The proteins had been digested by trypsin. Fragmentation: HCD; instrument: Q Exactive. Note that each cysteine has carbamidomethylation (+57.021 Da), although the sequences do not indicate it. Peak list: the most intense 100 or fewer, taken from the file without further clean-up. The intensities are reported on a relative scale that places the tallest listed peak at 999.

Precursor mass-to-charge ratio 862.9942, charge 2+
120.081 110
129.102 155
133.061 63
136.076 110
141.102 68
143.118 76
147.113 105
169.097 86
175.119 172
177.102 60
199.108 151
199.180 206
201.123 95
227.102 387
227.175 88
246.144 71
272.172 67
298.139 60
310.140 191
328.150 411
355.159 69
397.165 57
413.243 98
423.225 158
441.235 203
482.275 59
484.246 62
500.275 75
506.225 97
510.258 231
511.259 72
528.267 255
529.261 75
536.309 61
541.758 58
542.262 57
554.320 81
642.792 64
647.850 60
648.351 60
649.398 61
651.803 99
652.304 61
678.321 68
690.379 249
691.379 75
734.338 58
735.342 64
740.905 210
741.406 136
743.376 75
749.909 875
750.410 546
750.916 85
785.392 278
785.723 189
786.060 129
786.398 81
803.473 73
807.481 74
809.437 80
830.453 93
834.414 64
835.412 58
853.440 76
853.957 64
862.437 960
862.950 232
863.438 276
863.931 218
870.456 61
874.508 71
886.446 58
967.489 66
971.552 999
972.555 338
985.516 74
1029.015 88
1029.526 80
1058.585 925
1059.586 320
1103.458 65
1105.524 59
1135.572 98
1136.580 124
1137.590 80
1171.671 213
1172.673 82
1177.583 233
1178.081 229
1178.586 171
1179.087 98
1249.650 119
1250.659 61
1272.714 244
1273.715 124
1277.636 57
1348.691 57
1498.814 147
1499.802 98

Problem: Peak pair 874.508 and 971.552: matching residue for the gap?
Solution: Delta = 97.044; match: proline (P) (residue mass 97.053).

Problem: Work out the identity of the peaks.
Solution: y1 +K at 147.113 | y7 at 690.379 | y9 +AI at 874.508 | y10 +P at 971.552 | y11 +S at 1058.585 | y12 +I at 1171.671 | y13 +T at 1272.714 | y15 +PE at 1498.814 | y15²⁺ at 749.909 | b2 +LL at 227.175 | b5 +PET at 554.320 | y1-H2O at 129.102 | y15-H2O²⁺ at 740.905 | b5-H2O at 536.309 | b6-H2O at 649.398 | a2 at 199.180 | internal-PET-H2O at 310.140 | internal-PET at 328.150 | internal-LPET at 441.235 | internal-PETIS at 528.267 | y7 iso1 at 691.379 | y15-H2O²⁺ iso1 at 741.406 | y15²⁺ iso1 at 750.410 | y15²⁺ iso2 at 750.916 | y10 iso1 at 972.555 | y11 iso1 at 1059.586 | y12 iso1 at 1172.673 | y13 iso1 at 1273.715

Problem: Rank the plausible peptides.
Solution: LLPETISPAIGQSASIK, probability 0.99

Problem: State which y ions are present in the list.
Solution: y1, y7, y9, y10, y11, y12, y13 and y15.

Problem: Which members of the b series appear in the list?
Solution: b2 and b5.

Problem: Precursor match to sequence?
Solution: With a calculated m/z of 862.9933, the error comes to +1.1 ppm.

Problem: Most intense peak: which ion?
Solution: mz=971.552; ion=y10; description=the last 10 residues (PAIGQSASIK), charge 1+